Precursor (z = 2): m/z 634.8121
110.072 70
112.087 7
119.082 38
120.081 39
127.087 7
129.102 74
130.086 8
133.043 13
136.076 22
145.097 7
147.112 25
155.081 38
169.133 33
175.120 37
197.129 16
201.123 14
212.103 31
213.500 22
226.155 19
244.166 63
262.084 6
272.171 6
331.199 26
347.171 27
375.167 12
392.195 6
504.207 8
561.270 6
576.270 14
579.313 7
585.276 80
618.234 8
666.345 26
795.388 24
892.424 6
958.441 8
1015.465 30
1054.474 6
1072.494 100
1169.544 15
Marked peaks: y1 +K = 147.112, y2 +P = 244.166, y3 +S = 331.199, y5 +TF = 579.313, y6 +S = 666.345, y7 +E = 795.388, y9 +GY = 1015.465, y10 +G = 1072.494, y11 +P = 1169.544, y11++ = 585.276, b2 +VP = 197.129, y1-H2O = 129.102, y1-NH3 = 130.086, y10-H2O = 1054.474, y11-H2O++ = 576.270, a2 = 169.133, a3 = 226.155, int(PG-CO) = 127.087, int(PG) = 155.081, int(PGG) = 212.103, int(PGGY) = 375.167, int(PGGYE) = 504.207, imm F = 120.081, imm Y = 136.076
Rank 1: VPGGYESTFSPK
Estimated probability: 99%
Modifications: none
Source protein: Uncharacterized protein (DPMN_118122, A0A9D4JN80)
Location: 1776-1787
Protein's organism: Dreissena polymorpha
Measured neutral mass: 1267.610 Da

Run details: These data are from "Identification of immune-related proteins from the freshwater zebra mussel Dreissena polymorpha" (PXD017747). In terms of species, the sample is from Dreissena polymorpha. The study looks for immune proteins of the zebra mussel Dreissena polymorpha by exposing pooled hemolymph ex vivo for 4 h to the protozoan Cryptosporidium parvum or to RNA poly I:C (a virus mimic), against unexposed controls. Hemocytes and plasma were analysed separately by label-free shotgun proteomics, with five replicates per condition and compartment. The digest was prepared with trypsin. Source instrument: Q Exactive HF.